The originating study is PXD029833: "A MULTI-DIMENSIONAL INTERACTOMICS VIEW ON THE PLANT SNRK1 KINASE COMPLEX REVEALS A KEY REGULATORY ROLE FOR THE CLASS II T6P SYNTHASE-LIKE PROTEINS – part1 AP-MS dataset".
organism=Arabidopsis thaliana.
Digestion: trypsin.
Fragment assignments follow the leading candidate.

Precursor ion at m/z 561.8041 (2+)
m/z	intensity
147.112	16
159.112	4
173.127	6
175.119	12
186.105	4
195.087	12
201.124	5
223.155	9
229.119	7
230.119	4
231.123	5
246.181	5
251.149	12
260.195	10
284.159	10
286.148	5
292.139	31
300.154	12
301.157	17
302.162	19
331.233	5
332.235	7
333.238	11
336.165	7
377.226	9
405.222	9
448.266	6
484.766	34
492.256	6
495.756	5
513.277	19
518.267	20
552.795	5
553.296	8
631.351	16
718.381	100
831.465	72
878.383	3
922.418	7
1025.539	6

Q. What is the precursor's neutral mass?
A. The m/z less the proton mass (1.00728), all multiplied by 2, is 1121.594 Da.

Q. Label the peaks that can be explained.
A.
mz,ion
175.12,y1
518.27,y4
631.35,y5
718.38,y6
831.47,y7
484.77,y8²⁺
1025.54,y9
513.28,y9²⁺
292.14,b3
405.22,b4
492.26,b5
286.15,y2-NH3
377.23,a4
552.80,prec-H2O²⁺
173.13,internal-LS-CO
195.09,internal-GH
201.12,internal-LS
223.16,internal-HL-CO
251.15,internal-HL

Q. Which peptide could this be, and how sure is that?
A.
1. PGHLSLSQQR - 0.99